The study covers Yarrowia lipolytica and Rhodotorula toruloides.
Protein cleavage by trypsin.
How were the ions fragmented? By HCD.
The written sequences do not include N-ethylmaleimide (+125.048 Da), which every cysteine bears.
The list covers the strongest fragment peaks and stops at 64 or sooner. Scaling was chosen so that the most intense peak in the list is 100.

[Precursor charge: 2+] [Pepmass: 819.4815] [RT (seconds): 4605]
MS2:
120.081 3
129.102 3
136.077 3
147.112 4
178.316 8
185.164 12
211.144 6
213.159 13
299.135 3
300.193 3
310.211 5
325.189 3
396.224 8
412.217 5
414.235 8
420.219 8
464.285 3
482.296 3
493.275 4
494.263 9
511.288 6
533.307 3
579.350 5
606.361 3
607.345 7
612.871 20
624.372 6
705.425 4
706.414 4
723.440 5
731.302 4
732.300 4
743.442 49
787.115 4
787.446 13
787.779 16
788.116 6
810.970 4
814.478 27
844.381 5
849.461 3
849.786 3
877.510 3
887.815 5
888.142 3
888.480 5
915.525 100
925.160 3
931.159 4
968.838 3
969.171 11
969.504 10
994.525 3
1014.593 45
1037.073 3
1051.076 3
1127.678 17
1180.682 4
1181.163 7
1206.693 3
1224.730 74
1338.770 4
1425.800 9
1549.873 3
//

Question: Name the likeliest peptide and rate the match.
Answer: {"VLSNPLVTAPIIGSTR": "firm, 99%"}

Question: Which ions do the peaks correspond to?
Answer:
a(2) 185.164
internal PL 211.144
b(2) 213.159
internal SNP 299.135
b(3) 300.193
internal PLV 310.211
internal NPL 325.189
b(4)-H2O 396.224
internal LSNP 412.217
b(4) 414.235
y(4) 420.219
internal PLVTA 482.296
b(5)-H2O 493.275
b(5)-NH3 494.263
b(5) 511.288
y(5) 533.307
internal PLVTAP 579.350
b(6)-H2O 606.361
b(6)-NH3 607.345
y(12)++ 612.871
b(6) 624.372
b(7)-H2O 705.425
b(7)-NH3 706.414
b(7) 723.440
y(7) 743.442
prec-NH3++ 810.970
y(8) 814.478
b(9)-H2O 877.510
y(9) 915.525
y(10) 1014.593
y(11) 1127.678
y(12) 1224.730
y(13) 1338.770
y(14) 1425.800

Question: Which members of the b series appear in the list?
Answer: b2, b3, b4, b5, b6 and b7.

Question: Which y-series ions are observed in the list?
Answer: y4, y5, y7, y8, y9, y10, y11, y12, y13 and y14.